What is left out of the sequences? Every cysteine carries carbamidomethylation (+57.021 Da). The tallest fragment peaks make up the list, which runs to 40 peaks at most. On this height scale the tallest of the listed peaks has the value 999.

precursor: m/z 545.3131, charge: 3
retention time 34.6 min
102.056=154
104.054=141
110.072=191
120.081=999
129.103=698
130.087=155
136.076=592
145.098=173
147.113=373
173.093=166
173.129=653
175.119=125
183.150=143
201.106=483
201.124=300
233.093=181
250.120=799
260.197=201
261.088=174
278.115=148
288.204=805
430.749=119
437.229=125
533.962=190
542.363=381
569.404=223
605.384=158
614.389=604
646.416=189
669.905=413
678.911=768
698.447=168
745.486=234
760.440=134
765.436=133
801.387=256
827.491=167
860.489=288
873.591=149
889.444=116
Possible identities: {"NYEGSPIKVTLATLK": "99%"}
Modifications: none; Formula: C74H124N18O23; Calculated mass: 1632.9087 Da; Bonds covered: 8 of 14; From protein: Nucleophosmin (NPM1, P06748); Taxon: Homo sapiens; Precursor neutral mass: 1632.917 Da
Peak labels: 147.113: y1+, 260.197: y2+, 646.416: y6+, 745.486: y7+, 542.363: y10++, 614.389: y12++, 678.911: y13++, 760.440: y14++, 278.115: b2+, 889.444: b8+, 129.103: y1-H2O+, 130.087: y1-NH3+, 605.384: y12-H2O++, 669.905: y13-H2O++, 261.088: b2-NH3+, 250.120: a2+, 145.098: AT-CO internal, 173.093: AT internal, 173.129: VT-CO internal, 201.124: VT internal, 102.056: imm E, 136.076: imm Y

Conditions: Sample origin: Homo sapiens. Experimental condition: strain: HUVEC; material: endothelial cell lysate immunoprecipitate; treatment: VEGF; time: 10 min; extract: control IP (mouse IgG); method: nanoLC-MS/MS Q Exactive, label-free DDA. Precursors were fragmented using HCD.